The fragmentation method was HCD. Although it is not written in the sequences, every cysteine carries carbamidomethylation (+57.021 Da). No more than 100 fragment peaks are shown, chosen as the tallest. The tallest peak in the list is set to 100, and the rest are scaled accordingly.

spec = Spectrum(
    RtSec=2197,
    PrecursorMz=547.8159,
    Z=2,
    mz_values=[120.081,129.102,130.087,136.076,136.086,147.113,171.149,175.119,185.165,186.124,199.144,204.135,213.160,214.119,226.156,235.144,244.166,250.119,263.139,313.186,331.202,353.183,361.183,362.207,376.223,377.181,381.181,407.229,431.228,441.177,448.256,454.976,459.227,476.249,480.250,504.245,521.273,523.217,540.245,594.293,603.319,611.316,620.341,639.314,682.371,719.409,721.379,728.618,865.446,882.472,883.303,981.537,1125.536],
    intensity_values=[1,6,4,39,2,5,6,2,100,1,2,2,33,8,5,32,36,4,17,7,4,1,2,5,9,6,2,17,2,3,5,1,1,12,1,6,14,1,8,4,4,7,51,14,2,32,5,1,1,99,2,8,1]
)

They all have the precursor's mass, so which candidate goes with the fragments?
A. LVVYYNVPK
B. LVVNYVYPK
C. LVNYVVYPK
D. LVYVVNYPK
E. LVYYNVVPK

Answer: D
Matching the b and y ions to the spectrum gives 6 for A, 6 for B, 6 for C, 10 for D and 7 for E.

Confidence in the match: 99%
Peak labels:
129.10  y1-H2O
130.09  y1-NH3
136.08  imm(Y)
147.11  y1
171.15  int. VV-CO
185.17  a2
186.12  int. VN-CO
199.14  int. VV
213.16  b2
214.12  int. VN
226.16  y2-H2O
235.14  int. VY-CO
244.17  y2
263.14  int. VY
313.19  int. VVN
362.21  int. VYV
376.22  b3
377.18  int. VNY
407.23  y3
476.25  int. YVVN
504.25  y4-NH3
521.27  y4
603.32  y5-NH3
620.34  y5
719.41  y6
865.45  y7-NH3
882.47  y7
981.54  y8